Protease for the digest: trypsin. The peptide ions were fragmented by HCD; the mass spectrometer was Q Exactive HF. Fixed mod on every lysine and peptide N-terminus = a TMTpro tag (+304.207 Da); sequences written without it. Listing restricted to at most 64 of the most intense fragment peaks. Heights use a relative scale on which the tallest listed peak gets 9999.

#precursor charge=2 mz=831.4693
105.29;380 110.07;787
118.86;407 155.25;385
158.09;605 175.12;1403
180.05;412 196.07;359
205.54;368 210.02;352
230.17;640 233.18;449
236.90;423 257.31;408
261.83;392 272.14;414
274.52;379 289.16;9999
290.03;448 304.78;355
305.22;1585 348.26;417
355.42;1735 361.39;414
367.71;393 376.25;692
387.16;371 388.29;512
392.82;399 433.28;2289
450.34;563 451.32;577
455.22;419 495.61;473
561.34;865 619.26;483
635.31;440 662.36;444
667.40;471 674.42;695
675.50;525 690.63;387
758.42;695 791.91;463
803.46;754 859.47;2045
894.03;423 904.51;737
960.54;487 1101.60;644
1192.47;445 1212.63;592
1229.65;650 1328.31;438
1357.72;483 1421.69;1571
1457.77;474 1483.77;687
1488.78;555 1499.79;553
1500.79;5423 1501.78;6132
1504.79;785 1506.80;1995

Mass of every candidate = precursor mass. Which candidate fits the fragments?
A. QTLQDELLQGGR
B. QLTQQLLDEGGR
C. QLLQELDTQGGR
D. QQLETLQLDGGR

D, that is, QQLETLQLDGGR.

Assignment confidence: high, 99%
Interpreted peaks: {"y3": 289.16, "b1": 433.28, "y8": 859.47, "intact tag": 305.22, "y1": 175.12, "b2": 561.34, "b4": 803.46, "b5": 904.51, "b3": 674.42, "y7": 758.42, "y11": 1229.65, "y10": 1101.60, "y1-NH3": 158.09, "y11-NH3": 1212.63, "y3-NH3": 272.14, "y4-NH3": 387.16}